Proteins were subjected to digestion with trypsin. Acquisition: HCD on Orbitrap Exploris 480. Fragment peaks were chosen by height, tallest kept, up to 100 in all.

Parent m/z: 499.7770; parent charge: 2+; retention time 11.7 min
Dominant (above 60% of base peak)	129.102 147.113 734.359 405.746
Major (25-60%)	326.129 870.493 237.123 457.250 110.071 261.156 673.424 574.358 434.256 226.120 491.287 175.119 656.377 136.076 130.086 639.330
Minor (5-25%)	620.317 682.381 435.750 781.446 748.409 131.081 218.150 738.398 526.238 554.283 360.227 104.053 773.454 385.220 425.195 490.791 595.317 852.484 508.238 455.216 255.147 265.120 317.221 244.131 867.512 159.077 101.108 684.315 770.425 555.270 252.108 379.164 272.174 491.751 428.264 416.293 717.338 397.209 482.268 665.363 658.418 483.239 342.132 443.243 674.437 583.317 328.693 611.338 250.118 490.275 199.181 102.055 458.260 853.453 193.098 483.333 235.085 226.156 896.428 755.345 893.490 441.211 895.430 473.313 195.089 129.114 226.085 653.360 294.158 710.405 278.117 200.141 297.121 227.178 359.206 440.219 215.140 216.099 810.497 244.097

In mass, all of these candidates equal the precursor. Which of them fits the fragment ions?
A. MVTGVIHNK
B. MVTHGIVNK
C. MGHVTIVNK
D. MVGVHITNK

Option C, MGHVTIVNK. For the b and y ions, the match counts are 5 for A, 9 for B, 15 for C and 5 for D.

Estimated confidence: confident
Labelled peaks:
- y1-H2O+, 129.102
- y1+, 147.113
- y7++, 405.746
- b3+, 326.129
- imm. H, 110.071
- y2+, 261.156
- y6+, 673.424
- y5+, 574.358
- y8++, 434.256
- y1-NH3+, 130.086
- b6+, 639.330
- b7+, 738.398
- b5+, 526.238
- y3+, 360.227
- imm. M, 104.053
- b4+, 425.195
- b5-H2O+, 508.238
- y2-NH3+, 244.131
- y8+, 867.512
- imm. K, 101.108
- a6+, 611.338
- y4+, 473.313
- internal GHV, 294.158
- a7+, 710.405
- y7+, 810.497
Apparently also in the isolation window: KPDEIVVAK/2 at m/z 499.80, with y2+ 218.150, b2+ 226.156, y3+ 317.221, y6+ 658.418, b6+ 682.381, b7+ 781.446, b8+ 852.484, y8+ 870.493